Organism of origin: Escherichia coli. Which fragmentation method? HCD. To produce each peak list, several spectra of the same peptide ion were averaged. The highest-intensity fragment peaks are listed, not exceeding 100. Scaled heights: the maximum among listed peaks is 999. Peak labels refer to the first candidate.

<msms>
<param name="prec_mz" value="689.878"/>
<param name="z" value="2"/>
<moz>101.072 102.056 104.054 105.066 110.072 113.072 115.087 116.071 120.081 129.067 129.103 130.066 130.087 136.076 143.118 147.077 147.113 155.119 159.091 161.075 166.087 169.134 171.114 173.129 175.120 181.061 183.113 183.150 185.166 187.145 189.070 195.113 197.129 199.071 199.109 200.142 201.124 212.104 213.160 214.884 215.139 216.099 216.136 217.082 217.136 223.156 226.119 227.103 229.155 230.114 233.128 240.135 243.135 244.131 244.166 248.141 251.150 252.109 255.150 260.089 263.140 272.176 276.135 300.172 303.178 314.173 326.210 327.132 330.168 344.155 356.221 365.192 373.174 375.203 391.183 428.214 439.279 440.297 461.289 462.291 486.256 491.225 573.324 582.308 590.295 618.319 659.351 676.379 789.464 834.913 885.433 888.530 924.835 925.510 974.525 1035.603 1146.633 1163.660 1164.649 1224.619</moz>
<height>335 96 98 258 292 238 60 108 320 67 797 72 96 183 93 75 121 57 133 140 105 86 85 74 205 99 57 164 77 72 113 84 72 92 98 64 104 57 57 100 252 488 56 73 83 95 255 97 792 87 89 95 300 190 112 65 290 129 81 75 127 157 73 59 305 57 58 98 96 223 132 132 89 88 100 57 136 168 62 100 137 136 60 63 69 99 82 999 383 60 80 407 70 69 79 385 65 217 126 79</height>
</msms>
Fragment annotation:
- y5, 676.379
- b2, 216.099
- y7, 888.530
- y8, 1035.603
- y6, 789.464
- imm. Q, 101.072
- imm. F, 120.081
- y2, 303.178
- b3, 344.155
- y9, 1163.660
- y1, 175.120
- imm. Y, 136.076
- b4, 491.225
- y9 isotope, 1164.649
- b3-17, 327.132
- b2-17, 199.071
- QFV internal, 375.203
- y5-17, 659.351
- b5, 590.295
- y9-17, 1146.633
Best hit: SQQFVIPIYQR
Reliability: secure
Molecular formula: C64H99N17O17 | Calculated monoisotopic mass: 1377.7405 Da | Intensity explained: 34% | Bonds covered: 7 of 10